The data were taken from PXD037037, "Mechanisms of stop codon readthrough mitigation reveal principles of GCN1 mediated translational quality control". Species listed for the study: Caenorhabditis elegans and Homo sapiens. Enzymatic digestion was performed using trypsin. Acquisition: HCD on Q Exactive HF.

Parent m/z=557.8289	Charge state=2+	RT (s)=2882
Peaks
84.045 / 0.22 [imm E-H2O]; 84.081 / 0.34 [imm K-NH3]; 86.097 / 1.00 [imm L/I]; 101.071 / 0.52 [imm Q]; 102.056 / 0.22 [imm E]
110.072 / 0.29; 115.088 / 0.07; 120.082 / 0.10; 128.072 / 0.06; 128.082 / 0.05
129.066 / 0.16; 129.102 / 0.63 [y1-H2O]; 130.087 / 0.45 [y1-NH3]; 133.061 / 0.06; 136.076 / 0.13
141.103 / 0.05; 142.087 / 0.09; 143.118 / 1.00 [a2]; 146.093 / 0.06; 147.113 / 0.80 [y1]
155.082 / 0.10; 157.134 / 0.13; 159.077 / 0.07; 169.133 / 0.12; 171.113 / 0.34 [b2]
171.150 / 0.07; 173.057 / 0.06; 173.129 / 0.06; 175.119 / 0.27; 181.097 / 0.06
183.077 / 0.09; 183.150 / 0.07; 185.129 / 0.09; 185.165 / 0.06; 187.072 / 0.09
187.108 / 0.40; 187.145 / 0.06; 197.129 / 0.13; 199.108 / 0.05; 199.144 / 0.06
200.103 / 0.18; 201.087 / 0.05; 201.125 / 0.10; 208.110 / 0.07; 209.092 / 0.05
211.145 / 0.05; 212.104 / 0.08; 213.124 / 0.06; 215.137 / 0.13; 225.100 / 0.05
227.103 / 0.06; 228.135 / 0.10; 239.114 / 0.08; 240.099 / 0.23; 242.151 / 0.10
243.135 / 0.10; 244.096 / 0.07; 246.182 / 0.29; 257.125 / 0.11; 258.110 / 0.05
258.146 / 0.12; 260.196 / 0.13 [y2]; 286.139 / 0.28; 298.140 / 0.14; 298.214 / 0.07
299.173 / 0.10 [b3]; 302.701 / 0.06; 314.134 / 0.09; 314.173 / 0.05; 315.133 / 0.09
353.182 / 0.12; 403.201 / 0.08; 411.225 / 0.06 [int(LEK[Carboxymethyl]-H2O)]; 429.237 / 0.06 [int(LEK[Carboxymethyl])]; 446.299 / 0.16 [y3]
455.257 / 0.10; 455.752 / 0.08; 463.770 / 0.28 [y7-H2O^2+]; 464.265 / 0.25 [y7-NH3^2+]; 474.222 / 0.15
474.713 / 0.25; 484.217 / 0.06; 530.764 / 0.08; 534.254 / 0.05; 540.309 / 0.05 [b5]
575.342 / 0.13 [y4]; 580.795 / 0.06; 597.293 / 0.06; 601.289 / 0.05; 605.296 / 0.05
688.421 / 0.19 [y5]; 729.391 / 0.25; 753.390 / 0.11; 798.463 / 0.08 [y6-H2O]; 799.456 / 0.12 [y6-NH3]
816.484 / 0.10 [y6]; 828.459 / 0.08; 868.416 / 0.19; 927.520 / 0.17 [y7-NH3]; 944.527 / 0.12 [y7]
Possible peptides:
- AVQQLEK[Carboxymethyl]IK	0.75
Observed mass: 1113.643 Da